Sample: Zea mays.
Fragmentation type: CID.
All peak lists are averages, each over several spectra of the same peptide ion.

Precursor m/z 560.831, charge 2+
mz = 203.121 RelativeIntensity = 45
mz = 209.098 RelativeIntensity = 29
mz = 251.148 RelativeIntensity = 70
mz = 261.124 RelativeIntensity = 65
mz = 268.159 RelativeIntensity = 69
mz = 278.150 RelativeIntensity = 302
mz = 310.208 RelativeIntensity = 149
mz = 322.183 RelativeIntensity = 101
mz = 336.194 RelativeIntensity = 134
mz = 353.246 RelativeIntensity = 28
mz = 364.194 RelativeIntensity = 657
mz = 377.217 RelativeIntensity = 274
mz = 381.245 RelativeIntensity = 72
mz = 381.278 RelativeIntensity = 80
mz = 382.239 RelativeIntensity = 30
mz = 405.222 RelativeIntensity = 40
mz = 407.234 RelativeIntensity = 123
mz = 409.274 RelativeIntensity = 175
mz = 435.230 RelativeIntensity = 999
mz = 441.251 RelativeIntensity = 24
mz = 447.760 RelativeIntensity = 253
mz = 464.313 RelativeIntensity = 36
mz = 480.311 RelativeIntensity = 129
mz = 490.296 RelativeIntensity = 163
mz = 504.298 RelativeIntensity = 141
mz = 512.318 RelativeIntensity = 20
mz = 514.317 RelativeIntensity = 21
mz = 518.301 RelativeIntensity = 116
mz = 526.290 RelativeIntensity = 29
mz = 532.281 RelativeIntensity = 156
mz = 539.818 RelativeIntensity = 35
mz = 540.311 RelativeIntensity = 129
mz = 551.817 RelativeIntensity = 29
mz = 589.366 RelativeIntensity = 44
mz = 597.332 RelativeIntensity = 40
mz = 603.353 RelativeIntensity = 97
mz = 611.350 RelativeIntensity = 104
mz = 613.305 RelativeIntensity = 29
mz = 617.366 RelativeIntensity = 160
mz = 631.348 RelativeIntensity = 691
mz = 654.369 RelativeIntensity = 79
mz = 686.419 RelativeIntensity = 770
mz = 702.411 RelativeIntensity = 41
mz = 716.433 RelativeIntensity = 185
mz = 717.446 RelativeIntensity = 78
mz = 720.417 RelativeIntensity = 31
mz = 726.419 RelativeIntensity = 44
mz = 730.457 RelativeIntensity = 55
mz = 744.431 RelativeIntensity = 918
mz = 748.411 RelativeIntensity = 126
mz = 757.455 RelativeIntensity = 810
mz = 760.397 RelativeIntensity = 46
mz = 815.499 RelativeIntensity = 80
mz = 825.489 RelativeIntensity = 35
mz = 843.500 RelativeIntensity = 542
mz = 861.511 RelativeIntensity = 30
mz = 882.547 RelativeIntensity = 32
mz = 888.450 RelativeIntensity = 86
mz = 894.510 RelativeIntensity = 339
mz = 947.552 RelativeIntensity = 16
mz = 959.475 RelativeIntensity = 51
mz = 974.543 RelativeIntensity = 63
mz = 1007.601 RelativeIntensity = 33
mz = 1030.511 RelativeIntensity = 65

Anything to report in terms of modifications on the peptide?
Yes, the peptide carries acetylation on the N-terminus.

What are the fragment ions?
internal HA (209.098), internal LH (251.148), y2-NH3 (261.124), internal APV (268.159), y2 (278.150), internal PVL (310.208), internal LHA (322.183), b3 (364.194), y3 (377.217), internal APVL (381.245), internal HAPV (405.222), a4 (407.234), internal PVLV (409.274), b4 (435.230), y8^2+ (447.760), y4 (490.296), y9^2+ (504.298), b5 (532.281), internal PVLVM (540.311), precursor-H2O^2+ (551.817), y5 (589.366), a6 (603.353), b6 (631.348), y6 (686.419), a7 (716.433), a7 iso1 (717.446), b7-H2O (726.419), b7 (744.431), y7 (757.455), a8 (815.499), b8-H2O (825.489), b8 (843.500), y8 (894.510), b9 (974.543), y9 (1007.601)

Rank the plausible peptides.
  [+42.0106]-ALHAPVLVMK | 0.99

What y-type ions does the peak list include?
y2, y3, y4, y5, y6, y7, y8 and y9.

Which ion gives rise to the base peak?
m/z 435.230 is labelled b4, which refers to the first 4 residues (ALHA), charge 1+.